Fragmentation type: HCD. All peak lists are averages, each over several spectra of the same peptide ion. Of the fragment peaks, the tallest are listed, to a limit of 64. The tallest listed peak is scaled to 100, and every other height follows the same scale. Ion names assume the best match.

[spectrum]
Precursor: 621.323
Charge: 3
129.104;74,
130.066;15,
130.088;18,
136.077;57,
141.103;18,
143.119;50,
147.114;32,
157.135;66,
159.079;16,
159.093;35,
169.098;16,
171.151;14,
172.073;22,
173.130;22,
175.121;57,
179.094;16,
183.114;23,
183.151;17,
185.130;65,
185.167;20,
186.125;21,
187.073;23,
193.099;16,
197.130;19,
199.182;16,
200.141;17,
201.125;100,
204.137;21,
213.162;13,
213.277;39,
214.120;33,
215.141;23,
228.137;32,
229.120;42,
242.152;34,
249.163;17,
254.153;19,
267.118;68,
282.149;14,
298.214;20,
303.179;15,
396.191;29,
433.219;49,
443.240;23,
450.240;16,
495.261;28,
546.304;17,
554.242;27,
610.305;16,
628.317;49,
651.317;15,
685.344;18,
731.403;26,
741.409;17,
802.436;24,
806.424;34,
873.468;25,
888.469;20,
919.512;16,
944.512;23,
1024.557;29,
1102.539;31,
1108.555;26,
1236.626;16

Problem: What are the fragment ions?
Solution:
mz,ion
136.077,immonium Y
159.079,a_2
175.121,y_1
187.073,b_2
282.149,b_3-18
303.179,y_3
396.191,b_4-18
495.261,b_5-18
610.305,y_6-18
628.317,y_6
741.409,y_7
888.469,y_8
1108.555,y_9
1236.626,y_10

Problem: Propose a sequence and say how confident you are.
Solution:
  EGLNVLQY[+57.0215]FISTHGAR (99%)

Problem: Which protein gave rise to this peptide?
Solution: DNA-directed RNA polymerase subunit beta' (rpoC, P0A8T7), residues 765 to 780.

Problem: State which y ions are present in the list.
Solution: y1, y3, y6, y7, y8, y9 and y10.

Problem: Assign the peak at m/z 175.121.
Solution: m/z 175.121 corresponds to y_1, i.e. the last residue (R), charge 1+.

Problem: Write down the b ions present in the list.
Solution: b2.